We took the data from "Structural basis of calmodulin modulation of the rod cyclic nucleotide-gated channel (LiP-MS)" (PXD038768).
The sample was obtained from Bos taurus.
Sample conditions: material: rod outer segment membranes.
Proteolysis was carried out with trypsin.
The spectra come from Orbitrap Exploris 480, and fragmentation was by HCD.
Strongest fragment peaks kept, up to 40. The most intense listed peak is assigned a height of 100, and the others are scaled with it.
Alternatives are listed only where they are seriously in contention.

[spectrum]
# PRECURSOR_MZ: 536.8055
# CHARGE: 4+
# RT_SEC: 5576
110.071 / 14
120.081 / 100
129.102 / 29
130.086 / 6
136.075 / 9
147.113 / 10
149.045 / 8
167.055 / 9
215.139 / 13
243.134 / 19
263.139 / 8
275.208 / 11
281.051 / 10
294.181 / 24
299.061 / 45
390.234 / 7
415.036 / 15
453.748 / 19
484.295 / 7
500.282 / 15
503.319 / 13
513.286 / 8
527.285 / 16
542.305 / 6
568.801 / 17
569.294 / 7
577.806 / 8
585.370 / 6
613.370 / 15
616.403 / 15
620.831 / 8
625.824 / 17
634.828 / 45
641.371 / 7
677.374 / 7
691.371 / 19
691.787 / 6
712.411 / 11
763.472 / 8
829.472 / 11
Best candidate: RTANVVAHGFTNLFILDKK
Conf.: 99%
Mods: none
Chemical formula: C98H158N28O26
Monoisotopic mass: 2143.1902 Da
Error: +1.3 ppm
Share of listed intensity explained: 63%
Bond coverage: 13 of 18
Neutral mass: 2143.193 Da
Order taken from the database: R1-V5, H8-G9
Peak assignments:
m/z 147.113: y1 +K
m/z 275.208: y2 +K
m/z 390.234: y3 +D
m/z 503.319: y4 +L
m/z 616.403: y5 +I
m/z 763.472: y6 +F
m/z 542.305: b5
m/z 641.371: b6 +V
m/z 712.411: b7 +A
m/z 453.748: b9 2+ +HG
m/z 527.285: b10 2+ +F
m/z 577.806: b11 2+ +T
m/z 634.828: b12 2+ +N
m/z 691.371: b13 2+ +L
m/z 129.102: y1-H2O
m/z 130.086: y1-NH3
m/z 263.139: b5-NH3 2+
m/z 568.801: b11-H2O 2+
m/z 569.294: b11-NH3 2+
m/z 625.824: b12-H2O 2+
m/z 110.071: imm(H)
m/z 120.081: imm(F)